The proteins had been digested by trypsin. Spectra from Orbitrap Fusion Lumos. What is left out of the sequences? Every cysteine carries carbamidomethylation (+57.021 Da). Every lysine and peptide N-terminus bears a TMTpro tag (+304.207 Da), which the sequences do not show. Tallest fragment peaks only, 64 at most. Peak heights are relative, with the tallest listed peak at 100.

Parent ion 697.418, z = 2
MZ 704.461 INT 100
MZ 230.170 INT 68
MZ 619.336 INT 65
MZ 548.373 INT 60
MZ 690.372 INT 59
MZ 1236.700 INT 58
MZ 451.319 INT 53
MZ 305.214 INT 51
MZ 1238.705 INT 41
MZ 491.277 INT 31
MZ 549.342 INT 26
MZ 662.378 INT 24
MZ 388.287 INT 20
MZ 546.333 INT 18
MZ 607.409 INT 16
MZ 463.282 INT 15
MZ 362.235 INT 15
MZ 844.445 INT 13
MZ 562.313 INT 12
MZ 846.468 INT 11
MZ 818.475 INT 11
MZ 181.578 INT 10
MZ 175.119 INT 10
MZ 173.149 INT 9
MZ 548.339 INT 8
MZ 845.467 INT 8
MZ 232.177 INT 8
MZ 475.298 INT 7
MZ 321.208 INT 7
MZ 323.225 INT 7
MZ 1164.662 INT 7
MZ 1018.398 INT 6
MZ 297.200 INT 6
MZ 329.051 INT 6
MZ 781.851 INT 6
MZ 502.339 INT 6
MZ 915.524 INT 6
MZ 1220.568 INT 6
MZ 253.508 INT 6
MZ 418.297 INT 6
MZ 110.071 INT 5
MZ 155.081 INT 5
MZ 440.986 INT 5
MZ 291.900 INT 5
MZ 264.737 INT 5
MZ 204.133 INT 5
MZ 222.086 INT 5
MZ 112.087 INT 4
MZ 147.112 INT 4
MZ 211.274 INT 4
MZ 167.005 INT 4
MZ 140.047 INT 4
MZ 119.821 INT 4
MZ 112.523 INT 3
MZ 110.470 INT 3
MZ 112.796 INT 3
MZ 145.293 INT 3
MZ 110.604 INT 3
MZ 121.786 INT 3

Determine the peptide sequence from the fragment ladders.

Converting the precursor at m/z 697.418 (2+) to neutral mass gives 1392.821 Da.

y series, reading in from the C-terminus, initial value water plus a proton (19.018):
y1 451.319: +432.301 = K(+304.21)
y(n) 607.409: +156.090 = a gap that could be R, or G + V
y(n) 704.461: +97.052 = P
The whole peptide (MH+) lies 689.37 above the last y ion, matching a stretch of undetermined residues

For the b series, read from the N-terminus and start from a proton (1.007):
b1 362.235: +361.228 = G with the terminal +304.21
b2 491.277: +129.042 = E
b3 562.313: +71.036 = A
b4 619.336: +57.023 = G
b5 690.372: +71.036 = A
b7 844.445: +154.073 = a gap that could be G + P
Remainder from the last b ion to MH+ minus water: 531.37 = a gap that could be K(+304.21) + V

From b 844.445, y 607.409 and the neutral mass: 57.02 = G
From b 844.445, y 451.319 and the neutral mass: 99.07 = V

The peptide GEAGAPGVK is the match, with a theoretical mass of 1392.822 Da.

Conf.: near certain
Annotation: y4+ at 704.461 | b4+ at 619.336 | b5+ at 690.372 | y1+ at 451.319 | intact tag at 305.214 | b2+ at 491.277 | a5+ at 662.378 | y3+ at 607.409 | a2+ at 463.282 | b1+ at 362.235 | b7+ at 844.445 | b3+ at 562.313